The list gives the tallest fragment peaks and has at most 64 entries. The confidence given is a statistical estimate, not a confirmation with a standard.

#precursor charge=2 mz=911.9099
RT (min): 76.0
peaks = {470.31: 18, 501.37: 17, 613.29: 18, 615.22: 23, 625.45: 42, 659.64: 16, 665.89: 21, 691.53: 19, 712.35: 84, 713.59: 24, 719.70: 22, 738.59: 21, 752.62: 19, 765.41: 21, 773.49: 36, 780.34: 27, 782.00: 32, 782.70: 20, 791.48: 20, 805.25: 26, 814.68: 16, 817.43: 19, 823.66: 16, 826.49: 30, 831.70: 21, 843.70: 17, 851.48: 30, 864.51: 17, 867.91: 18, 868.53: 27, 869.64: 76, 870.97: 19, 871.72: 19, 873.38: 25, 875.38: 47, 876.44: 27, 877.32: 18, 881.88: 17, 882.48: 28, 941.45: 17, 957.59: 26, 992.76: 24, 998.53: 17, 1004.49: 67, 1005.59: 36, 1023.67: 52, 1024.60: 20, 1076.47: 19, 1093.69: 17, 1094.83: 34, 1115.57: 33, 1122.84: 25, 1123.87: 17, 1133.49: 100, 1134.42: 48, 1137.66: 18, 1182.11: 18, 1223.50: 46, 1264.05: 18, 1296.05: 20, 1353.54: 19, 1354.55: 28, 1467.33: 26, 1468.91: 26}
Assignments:
| m/z | ion |
|---|---|
| 470.31 | b4 |
| 625.45 | y5 |
| 712.35 | y6 |
| 875.38 | y7 |
| 876.44 | y7 13C |
| 1004.49 | y8 |
| 1005.59 | y8 13C |
| 1133.49 | y9 |
| 1134.42 | y9 13C |
| 1353.54 | y11 |
Possible sequences:
1) IEINGYEEYSGTEYR, probability 99%
Error: -0.3 ppm
Bond coverage: 6 of 14
Order not shown by the fragments: I1-N4, G5-Y6, G11-R15

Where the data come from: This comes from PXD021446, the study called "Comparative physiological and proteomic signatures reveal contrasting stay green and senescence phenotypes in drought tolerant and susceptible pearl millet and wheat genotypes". Species listed for the study: Triticum aestivum and [Pennisetum] glaucum subsp. monodii. Experimental condition: extract: total protein, SDS-PAGE pre-fractionated, in-gel tryptic digest. The protease used was trypsin. The mass spectrometer used was LTQ Orbitrap Elite, with CID as the fragmentation method. Fragment tolerance: 0.5 m/z.